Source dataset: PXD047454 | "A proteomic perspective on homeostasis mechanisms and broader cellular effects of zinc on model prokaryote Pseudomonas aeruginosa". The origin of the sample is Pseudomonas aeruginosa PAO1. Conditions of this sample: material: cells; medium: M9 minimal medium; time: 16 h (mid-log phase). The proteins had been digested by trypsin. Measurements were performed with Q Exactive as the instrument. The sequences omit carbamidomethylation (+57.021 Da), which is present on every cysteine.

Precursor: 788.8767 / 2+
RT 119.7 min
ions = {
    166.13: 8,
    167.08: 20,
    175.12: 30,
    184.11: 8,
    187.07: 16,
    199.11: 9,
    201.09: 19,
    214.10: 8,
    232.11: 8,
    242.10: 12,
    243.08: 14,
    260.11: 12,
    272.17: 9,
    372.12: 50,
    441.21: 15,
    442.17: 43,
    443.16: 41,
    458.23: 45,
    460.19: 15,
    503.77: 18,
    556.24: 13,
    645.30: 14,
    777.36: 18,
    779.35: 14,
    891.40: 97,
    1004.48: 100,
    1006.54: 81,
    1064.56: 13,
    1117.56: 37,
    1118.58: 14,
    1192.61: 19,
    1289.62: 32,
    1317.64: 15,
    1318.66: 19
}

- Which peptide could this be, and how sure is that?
  1) QMEAIINSMTPGER (prob. 99%)

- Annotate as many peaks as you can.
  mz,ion
175.12,y(1)+
187.07,int(GE)
199.11,int(TP)
201.09,int(EA)
232.11,a(2)+
242.10,b(2)-H2O+
243.08,b(2)-NH3+
260.11,b(2)+
372.12,b(3)-NH3+
441.21,y(4)-NH3+
442.17,b(4)-H2O+
443.16,b(4)-NH3+
458.23,y(4)+
460.19,b(4)+
556.24,b(5)-NH3+
777.36,y(7)+
891.40,y(8)+
1004.48,y(9)+
1117.56,y(10)+
1317.64,y(12)+

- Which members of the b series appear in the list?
  b2 and b4.